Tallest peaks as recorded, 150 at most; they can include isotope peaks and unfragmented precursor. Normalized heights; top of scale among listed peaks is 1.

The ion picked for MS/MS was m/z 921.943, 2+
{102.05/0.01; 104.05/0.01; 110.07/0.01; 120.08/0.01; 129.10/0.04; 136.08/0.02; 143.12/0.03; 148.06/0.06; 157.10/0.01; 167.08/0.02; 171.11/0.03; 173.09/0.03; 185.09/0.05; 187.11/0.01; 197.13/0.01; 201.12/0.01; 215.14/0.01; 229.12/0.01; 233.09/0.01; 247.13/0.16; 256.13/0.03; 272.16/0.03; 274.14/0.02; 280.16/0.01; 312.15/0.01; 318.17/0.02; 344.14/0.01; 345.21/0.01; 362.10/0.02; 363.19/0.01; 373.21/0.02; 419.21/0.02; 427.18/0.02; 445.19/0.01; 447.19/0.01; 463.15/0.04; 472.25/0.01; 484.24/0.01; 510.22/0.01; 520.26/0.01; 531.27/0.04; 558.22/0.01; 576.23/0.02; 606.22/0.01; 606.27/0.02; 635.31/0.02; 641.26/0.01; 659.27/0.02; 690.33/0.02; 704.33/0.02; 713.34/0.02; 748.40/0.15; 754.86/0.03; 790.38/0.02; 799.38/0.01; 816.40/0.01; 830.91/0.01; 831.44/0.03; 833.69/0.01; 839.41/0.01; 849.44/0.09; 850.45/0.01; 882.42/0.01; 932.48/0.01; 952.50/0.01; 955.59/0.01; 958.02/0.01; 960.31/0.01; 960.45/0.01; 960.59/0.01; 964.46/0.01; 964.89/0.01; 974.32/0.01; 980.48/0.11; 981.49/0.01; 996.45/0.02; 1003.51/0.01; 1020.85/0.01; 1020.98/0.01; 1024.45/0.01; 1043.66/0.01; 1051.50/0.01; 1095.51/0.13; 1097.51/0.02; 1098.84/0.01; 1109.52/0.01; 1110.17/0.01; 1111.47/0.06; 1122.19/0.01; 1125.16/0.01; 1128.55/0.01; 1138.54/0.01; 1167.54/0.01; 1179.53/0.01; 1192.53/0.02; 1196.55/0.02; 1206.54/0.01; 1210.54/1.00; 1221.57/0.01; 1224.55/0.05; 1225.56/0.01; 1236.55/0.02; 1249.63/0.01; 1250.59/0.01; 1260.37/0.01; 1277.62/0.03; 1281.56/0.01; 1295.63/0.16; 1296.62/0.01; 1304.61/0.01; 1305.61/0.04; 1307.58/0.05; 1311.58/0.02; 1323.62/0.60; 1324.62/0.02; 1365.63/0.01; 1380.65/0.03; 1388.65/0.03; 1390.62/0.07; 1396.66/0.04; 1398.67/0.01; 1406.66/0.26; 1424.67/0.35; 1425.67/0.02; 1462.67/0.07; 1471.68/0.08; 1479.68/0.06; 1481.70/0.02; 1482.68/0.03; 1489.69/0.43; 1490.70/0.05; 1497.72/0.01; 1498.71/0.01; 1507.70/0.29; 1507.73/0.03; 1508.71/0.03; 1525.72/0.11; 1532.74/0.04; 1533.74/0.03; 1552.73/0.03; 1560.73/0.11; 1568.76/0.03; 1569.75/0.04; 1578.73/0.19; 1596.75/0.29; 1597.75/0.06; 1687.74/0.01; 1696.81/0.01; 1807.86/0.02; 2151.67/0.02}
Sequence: VSERYLTMDDLTTAVE
Certainty: very high, 99%
Next best: none in contention
Modifications: none
Calculated mass: 1841.8717 Da
Intensity explained: 67%
Backbone bonds with an ion: 13 of 15
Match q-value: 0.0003
From protein: Branched-chain-amino-acid aminotransferase (BCAT1, A0AAA9SX45)
Location: 376-391
Neutral mass: 1841.871 Da
Order taken from the database: V1-S2, E3-R4
What each peak is: 1210.54 is b10; 1323.62 is b11; 1424.67 is b12; 1596.75 is b14; 1507.70 is b13-18; 1406.66 is b12-18; 1578.73 is b14-18; 1295.63 is a11; 247.13 is y2; 748.40 is b6; 1095.51 is b9; 1525.72 is b13; 980.48 is b8; 849.44 is b7; 148.06 is y1; 1597.75 is b14+i; 1569.75 is a14+i; 463.15 is internal TMDD; 1305.61 is b11-18; 171.11 is internal AV; 831.44 is b7-18; 173.09 is internal TA; 1508.71 is b13-18+i; 256.13 is internal TTA-18; 272.16 is internal TAV; 1568.76 is a14; 143.12 is internal AV-28; 362.10 is internal MDD; 1192.53 is b10-18; 635.31 is b5; 1324.62 is b11+i; 136.08 is imm Y; 373.21 is internal TTAV; 419.21 is y4; 274.14 is internal TTA; 318.17 is y3; 1425.67 is b12+i; 472.25 is b4; 104.05 is imm M; 229.12 is y2-18; 1497.72 is a13; 850.45 is b7+i; 344.14 is internal DDL; 1296.62 is a11+i; 215.14 is internal LT; 197.13 is internal LT-18; 445.19 is internal DDLT; 839.41 is b15-18(2+); 981.49 is b8+i; 520.26 is y5; 187.11 is b2; 233.09 is internal TM; 102.05 is imm E

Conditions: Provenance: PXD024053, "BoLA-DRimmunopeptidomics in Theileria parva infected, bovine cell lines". Taxonomy: Bos taurus. Data were acquired on peptides that had not been treated with a protease.